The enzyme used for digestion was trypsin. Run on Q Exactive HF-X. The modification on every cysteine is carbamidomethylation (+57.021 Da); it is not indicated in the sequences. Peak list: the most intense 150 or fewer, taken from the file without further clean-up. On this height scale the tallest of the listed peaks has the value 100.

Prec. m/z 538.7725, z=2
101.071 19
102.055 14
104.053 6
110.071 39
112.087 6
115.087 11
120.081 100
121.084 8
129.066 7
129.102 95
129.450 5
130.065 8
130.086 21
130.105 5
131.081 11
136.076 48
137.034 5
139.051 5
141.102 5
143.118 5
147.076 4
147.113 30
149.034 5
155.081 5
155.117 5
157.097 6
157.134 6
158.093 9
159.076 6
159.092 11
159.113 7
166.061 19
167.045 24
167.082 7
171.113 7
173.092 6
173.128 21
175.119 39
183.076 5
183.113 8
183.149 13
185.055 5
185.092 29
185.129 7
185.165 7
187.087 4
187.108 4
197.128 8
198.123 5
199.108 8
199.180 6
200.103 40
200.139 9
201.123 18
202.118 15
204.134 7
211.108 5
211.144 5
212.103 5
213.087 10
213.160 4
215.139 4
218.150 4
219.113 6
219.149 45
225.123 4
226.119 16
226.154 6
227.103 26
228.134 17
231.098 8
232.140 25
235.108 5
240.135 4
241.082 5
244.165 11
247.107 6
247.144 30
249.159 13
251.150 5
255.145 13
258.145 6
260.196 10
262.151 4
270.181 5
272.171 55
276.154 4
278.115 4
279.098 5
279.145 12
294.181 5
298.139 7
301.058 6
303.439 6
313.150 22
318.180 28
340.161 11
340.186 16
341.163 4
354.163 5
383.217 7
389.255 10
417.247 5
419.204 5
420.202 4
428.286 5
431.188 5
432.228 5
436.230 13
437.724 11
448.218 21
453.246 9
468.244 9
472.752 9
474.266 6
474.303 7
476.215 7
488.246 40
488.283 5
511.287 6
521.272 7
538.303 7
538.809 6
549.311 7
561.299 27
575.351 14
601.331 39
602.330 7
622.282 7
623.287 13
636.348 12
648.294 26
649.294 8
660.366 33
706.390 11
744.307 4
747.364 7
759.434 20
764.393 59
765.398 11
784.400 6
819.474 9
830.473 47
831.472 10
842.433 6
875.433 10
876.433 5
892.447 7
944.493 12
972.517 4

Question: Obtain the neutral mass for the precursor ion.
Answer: First m/z − 1.00728, then × 2: 1075.530 Da.

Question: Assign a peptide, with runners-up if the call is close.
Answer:
1. [+42.0106]-AAQYLSEPR: 0.99

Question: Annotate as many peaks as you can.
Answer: 175.119 y1; 272.171 y2; 488.246 y4; 601.331 y5; 764.393 y6; 892.447 y7; 185.092 b2; 313.150 b3; 476.215 b4; 158.093 y1-NH3; 255.145 y2-NH3; 747.364 y6-NH3; 875.433 y7-NH3; 437.724 y7-H2O++; 167.082 b2-H2O; 157.097 a2; 448.218 a4; 101.071 Q immonium; 102.055 E immonium; 112.087 R-NH3 immonium; 136.076 Y immonium; 602.330 y5 iso1; 765.398 y6 iso1; 876.433 y7-NH3 iso1

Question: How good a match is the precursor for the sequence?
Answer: Against the calculated m/z of 538.7722, the error is +0.6 ppm.

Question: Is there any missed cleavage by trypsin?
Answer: It has none.